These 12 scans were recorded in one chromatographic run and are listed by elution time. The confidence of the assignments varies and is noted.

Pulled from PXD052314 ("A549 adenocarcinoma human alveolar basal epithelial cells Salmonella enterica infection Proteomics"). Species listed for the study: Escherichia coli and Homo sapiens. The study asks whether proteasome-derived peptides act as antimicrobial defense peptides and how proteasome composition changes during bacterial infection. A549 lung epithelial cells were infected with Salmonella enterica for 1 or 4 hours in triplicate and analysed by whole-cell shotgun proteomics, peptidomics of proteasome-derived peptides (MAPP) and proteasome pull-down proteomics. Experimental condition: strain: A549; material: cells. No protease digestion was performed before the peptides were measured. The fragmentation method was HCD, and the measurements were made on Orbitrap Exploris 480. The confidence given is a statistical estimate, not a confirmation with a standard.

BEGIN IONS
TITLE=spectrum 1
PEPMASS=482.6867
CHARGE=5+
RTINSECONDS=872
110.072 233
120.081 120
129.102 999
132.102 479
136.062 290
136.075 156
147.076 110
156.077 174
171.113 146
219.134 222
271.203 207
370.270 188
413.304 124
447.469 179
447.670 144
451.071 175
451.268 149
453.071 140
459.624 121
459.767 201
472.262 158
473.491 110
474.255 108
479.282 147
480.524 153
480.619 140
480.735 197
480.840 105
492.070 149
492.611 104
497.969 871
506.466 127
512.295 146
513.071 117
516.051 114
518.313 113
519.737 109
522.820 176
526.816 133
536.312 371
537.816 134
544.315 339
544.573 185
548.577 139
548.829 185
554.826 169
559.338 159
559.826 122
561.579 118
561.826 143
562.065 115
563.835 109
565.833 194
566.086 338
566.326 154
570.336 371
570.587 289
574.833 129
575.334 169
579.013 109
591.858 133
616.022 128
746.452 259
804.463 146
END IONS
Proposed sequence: RKKKVVHRTATADDKKLQSSL
Estimated confidence: 0.90
Calculated mass: 2408.3976 Da
Intensity explained: 28%
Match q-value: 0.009
Species: Homo sapiens
Measured neutral mass: 2408.397 Da
Peak labels: 110.072 = H immonium, 132.102 = y(1), 219.134 = y(2), 271.203 = b(4) 2+, 370.270 = b(6) 2+, 413.304 = b(3), 459.624 = b(12) 3+, 459.767 = y(8) 2+, 479.282 = p-NH3 5+, 497.969 = b(13) 3+, 536.312 = b(14) 3+, 579.013 = b(15) 3+, 746.452 = b(13) 2+

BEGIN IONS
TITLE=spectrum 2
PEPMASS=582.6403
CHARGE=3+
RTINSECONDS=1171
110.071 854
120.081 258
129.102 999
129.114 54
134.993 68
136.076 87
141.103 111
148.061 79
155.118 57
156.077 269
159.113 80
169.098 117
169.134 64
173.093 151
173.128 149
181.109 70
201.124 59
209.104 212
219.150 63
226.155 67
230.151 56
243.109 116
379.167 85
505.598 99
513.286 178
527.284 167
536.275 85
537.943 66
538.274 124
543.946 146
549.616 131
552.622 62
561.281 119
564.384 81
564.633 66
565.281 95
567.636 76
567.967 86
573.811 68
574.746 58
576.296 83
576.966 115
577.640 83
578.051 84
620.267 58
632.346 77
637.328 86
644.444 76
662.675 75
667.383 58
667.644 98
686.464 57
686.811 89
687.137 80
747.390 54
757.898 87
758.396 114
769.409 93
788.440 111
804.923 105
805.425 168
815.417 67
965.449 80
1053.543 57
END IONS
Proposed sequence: no reliable match
Measured neutral mass: 1744.899 Da

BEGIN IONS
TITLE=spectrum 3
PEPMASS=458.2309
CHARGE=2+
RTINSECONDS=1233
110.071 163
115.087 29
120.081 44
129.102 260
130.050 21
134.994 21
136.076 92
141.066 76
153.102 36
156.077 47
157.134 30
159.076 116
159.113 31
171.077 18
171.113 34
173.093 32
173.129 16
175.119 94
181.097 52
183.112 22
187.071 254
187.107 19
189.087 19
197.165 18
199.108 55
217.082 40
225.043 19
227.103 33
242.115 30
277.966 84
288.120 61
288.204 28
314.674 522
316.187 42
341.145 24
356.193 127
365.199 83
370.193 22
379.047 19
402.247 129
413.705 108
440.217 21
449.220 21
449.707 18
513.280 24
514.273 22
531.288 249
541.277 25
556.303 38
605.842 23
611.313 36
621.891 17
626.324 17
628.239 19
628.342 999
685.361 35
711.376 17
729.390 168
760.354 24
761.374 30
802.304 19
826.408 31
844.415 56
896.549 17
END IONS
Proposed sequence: ADTPENLR
Estimated confidence: 0.98
Calculated mass: 914.4458 Da
Intensity explained: 69%
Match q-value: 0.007
Species: Homo sapiens
Measured neutral mass: 914.447 Da
Peak labels: 159.076 = a(2), 171.113 = internal TP-CO, 175.119 = y(1), 181.097 = internal TP-H2O, 187.071 = b(2), 189.087 = internal DT-CO, 199.108 = internal TP, 217.082 = internal DT, 227.103 = internal PE, 288.120 = b(3), 288.204 = y(2), 314.674 = y(5) 2+, 341.145 = internal PEN, 356.193 = y(6)-H2O 2+, 365.199 = y(6) 2+, 402.247 = y(3), 413.705 = y(7)-H2O 2+, 449.220 = p-H2O 2+, 513.280 = y(4)-H2O, 531.288 = y(4), 611.313 = y(5)-NH3, 628.342 = y(5), 711.376 = y(6)-H2O, 729.390 = y(6), 826.408 = y(7)-H2O, 844.415 = y(7)

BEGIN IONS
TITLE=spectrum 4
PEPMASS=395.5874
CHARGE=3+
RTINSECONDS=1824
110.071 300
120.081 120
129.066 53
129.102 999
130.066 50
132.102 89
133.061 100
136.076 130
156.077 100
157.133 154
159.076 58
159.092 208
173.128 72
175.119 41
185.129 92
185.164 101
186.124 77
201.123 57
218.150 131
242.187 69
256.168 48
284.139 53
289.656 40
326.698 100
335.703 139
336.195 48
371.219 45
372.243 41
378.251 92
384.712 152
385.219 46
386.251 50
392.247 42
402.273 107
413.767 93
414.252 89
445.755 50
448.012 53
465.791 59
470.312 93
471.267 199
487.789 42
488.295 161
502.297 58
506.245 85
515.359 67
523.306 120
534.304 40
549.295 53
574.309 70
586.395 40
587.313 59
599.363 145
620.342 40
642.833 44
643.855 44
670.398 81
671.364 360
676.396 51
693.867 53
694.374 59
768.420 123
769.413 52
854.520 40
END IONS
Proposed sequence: SRGIGKAIALKA
Estimated confidence: 0.98
Calculated mass: 1183.7401 Da
Intensity explained: 21%
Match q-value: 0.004
Species: Homo sapiens
Measured neutral mass: 1183.740 Da
Peak labels: 201.123 = y(2)-NH3, 218.150 = y(2), 256.168 = internal AIA, 284.139 = b(3)-NH3, 326.698 = b(7)-H2O 2+, 335.703 = b(7) 2+, 386.251 = y(8) 2+, 392.247 = b(8) 2+, 402.273 = y(4), 414.252 = b(4), 471.267 = b(5), 515.359 = y(5), 586.395 = y(6), 599.363 = b(6), 670.398 = b(7), 854.520 = b(9)

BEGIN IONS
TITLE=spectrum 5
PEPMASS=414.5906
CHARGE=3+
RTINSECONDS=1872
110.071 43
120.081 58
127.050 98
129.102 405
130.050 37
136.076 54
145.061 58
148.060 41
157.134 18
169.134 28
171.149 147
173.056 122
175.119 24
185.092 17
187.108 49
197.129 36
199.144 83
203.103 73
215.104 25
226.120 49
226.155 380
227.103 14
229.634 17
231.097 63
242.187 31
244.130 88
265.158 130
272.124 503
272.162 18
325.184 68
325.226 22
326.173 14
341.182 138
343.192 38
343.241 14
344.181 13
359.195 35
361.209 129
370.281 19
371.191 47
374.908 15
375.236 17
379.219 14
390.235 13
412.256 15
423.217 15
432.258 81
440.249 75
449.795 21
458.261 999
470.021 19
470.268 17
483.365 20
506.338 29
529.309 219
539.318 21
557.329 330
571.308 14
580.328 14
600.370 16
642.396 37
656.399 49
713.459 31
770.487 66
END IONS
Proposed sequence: TEIKKIPGISR
Estimated confidence: 0.99
Calculated mass: 1240.7503 Da
Intensity explained: 15%
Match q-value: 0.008
Species: Homo sapiens
Measured neutral mass: 1240.750 Da
Peak labels: 175.119 = y(1), 203.103 = a(2), 231.097 = b(2), 265.158 = y(5) 2+, 326.173 = b(3)-H2O, 344.181 = b(3), 375.236 = y(3), 432.258 = y(4), 449.795 = y(8) 2+, 506.338 = y(9) 2+, 529.309 = y(5), 600.370 = b(5), 642.396 = y(6), 713.459 = b(6), 770.487 = y(7)

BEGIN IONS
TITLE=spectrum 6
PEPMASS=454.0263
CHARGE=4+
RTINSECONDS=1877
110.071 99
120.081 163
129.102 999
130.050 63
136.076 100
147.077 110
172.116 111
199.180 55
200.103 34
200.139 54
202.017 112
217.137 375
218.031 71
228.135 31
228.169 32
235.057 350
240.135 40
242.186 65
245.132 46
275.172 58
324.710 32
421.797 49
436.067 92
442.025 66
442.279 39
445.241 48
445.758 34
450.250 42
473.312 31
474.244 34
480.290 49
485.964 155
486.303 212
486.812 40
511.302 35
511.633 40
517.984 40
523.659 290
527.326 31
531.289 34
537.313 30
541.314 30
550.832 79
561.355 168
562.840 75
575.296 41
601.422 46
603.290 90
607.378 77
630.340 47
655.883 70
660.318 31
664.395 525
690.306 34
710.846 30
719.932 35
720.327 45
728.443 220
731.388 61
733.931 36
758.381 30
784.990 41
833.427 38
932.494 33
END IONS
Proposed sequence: MILKNIEKIKRPRSS
Estimated confidence: 0.90
Calculated mass: 1812.0768 Da
Intensity explained: 37%
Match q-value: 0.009
Species: Homo sapiens
Measured neutral mass: 1812.076 Da
Peak labels: 217.137 = a(2), 245.132 = b(2), 485.964 = y(12) 3+, 486.303 = y(12) 3+ iso1, 523.659 = y(13) 3+, 550.832 = y(9) 2+, 561.355 = y(14) 3+, 607.378 = y(10) 2+, 655.883 = y(11)-NH3 2+, 664.395 = y(11) 2+, 719.932 = y(12)-NH3 2+, 728.443 = y(12) 2+, 784.990 = y(13) 2+

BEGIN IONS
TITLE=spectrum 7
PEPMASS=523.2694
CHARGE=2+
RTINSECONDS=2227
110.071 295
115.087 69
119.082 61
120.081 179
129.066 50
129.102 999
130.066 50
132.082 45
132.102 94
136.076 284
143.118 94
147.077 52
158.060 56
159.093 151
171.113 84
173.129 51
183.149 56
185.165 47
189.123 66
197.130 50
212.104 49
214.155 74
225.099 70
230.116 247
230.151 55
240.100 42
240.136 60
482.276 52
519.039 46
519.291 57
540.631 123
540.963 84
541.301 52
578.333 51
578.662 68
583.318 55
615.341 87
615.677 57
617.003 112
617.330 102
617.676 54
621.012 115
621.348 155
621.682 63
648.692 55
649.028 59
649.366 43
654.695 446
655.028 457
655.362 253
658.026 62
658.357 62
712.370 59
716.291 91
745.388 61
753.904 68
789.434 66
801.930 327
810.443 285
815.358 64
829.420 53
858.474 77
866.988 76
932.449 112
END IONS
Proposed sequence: unassigned
Measured neutral mass: 1044.524 Da

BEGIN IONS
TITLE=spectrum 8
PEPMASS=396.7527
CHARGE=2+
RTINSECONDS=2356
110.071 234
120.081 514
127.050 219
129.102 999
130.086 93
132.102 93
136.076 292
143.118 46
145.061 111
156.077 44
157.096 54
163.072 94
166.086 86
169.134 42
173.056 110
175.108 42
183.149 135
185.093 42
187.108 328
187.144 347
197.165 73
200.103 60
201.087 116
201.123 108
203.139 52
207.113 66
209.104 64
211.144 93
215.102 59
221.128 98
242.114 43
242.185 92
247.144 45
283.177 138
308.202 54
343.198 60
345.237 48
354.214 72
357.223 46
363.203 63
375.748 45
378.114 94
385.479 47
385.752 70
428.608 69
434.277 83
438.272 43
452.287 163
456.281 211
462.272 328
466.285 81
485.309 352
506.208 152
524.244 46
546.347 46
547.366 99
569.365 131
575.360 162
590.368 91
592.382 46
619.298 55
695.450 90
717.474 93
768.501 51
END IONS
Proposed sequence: PPLPGKAL
Estimated confidence: 0.85
Calculated mass: 791.4905 Da
Intensity explained: 14%
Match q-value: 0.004
Species: Homo sapiens
Measured neutral mass: 791.491 Da
Peak labels: 132.102 = y(1), 203.139 = y(2), 434.277 = a(5), 462.272 = b(5), 485.309 = y(5), 590.368 = b(6), 695.450 = y(7)

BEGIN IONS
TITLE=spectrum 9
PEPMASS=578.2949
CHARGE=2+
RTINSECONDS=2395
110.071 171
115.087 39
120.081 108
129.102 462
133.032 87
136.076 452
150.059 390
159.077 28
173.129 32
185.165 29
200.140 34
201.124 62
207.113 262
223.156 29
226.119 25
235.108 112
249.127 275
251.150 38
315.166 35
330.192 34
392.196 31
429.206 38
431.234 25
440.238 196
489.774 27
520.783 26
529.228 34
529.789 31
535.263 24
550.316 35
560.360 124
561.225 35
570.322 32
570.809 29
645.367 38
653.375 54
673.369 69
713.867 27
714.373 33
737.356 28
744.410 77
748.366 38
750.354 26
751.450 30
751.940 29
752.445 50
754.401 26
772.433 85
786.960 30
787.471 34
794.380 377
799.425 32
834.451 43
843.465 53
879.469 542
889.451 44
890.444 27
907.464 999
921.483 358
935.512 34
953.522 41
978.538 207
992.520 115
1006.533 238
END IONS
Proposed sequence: unassigned
Measured neutral mass: 1154.575 Da

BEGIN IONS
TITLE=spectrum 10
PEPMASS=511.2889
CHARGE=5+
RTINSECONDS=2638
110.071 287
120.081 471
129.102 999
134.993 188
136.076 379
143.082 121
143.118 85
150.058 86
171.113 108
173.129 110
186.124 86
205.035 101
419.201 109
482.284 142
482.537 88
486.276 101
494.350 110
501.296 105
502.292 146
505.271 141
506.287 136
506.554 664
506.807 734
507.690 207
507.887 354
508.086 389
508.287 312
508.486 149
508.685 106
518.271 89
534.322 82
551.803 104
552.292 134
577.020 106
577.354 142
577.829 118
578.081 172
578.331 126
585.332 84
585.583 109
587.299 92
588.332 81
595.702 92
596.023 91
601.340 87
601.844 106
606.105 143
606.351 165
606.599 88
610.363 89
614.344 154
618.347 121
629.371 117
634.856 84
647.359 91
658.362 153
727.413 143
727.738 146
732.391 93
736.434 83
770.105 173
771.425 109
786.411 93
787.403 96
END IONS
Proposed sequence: no confident match
Measured neutral mass: 2551.408 Da

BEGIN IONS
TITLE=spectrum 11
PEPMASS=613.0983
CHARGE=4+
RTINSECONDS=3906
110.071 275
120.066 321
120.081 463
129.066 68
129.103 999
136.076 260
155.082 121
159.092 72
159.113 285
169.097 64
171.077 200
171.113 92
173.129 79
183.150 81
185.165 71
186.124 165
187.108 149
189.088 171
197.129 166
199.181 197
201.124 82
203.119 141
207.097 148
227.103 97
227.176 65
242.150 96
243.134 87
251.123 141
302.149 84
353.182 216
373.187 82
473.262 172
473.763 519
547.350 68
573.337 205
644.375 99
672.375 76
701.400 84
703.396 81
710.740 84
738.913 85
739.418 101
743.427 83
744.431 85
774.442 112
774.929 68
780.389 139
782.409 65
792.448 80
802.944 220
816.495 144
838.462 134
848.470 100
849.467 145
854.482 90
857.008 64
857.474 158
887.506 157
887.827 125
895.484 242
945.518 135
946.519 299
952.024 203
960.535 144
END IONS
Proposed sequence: LLSDHVDKRILDAAGANLKVIST
Estimated confidence: 0.99
Calculated mass: 2448.3700 Da
Intensity explained: 26%
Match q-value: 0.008
Species: Homo sapiens
Measured neutral mass: 2448.364 Da
Peak labels: 110.071 = H immonium, 120.066 = y(1), 189.088 = y(2)-H2O, 199.181 = a(2), 207.097 = y(2), 227.176 = b(2), 547.350 = y(5), 703.396 = b(12) 2+, 710.740 = b(20) 3+, 738.913 = b(13) 2+, 739.418 = b(13) 2+ iso1, 774.442 = b(14) 2+, 780.389 = b(7), 802.944 = b(15) 2+, 838.462 = b(16) 2+, 895.484 = b(17) 2+, 952.024 = b(18) 2+
Further peaks fit a co-eluting peptide: FMPGFAPLTSR (2+, m/z 612.32): 573.337 = y(5), 644.375 = y(6), 848.470 = y(8), 945.518 = y(9)

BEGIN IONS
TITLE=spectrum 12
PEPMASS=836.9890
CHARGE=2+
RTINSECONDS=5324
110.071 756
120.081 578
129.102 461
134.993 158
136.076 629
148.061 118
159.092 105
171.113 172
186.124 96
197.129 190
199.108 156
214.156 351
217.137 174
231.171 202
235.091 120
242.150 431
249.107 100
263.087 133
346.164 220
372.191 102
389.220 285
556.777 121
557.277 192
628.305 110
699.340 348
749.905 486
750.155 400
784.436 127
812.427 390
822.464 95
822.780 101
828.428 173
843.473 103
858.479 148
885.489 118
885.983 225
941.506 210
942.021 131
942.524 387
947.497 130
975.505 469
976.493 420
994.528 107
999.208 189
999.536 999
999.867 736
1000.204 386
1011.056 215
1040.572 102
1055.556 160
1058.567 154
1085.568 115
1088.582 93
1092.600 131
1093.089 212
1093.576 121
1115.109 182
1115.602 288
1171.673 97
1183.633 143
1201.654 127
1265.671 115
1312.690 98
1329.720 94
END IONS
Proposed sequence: QLFISGDKVNVAGLVL
Estimated confidence: 0.65
Measured neutral mass: 1671.963 Da
Peak labels: 120.081 = F immonium, 214.156 = a(2), 231.171 = y(2), 242.150 = b(2), 372.191 = b(3)-NH3, 389.220 = b(3), 1085.568 = b(10)-NH3, 1171.673 = y(12), 1201.654 = b(11), 1312.690 = b(13)-NH3, 1329.720 = b(13)